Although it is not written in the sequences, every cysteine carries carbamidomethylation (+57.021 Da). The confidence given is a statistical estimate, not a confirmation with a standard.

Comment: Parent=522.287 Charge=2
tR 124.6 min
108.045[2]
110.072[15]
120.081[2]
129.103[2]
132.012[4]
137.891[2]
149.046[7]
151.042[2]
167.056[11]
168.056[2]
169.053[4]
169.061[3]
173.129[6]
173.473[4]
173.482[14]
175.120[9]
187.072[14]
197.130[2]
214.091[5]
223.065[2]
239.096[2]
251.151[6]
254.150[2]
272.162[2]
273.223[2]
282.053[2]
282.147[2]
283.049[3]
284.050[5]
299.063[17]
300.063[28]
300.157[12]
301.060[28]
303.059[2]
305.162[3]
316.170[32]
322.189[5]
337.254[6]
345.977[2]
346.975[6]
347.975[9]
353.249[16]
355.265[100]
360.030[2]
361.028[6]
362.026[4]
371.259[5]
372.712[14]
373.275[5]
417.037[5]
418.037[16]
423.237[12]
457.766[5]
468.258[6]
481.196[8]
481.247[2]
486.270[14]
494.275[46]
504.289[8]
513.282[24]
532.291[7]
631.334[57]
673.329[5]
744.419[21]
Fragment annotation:
  110.07 immonium H
  120.08 immonium F
  169.06 b2-H2O
  175.12 y1
  187.07 b2
  251.15 internal LH
  272.16 a3
  282.15 b3-H2O
  300.16 b3
  305.16 y2-NH3
  316.17 y5²⁺
  322.19 y2
  372.71 y6²⁺
  423.24 y3
  457.77 y8²⁺
  494.28 y4
  513.28 precursor-H2O²⁺
  532.29 b5-H2O
  631.33 y5
  744.42 y6
First choice: EGLLHATFR (very high)
Elemental formula: C47H74N14O13
Backbone bonds with an ion: 8 of 8
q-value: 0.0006
Taxon: Nitratidesulfovibrio vulgaris
Measured neutral mass: 1042.559 Da

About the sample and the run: Organism: Nitratidesulfovibrio vulgaris str. Hildenborough. Proteins were digested with trypsin. MS instrument: Orbitrap Fusion | fragmentation: HCD.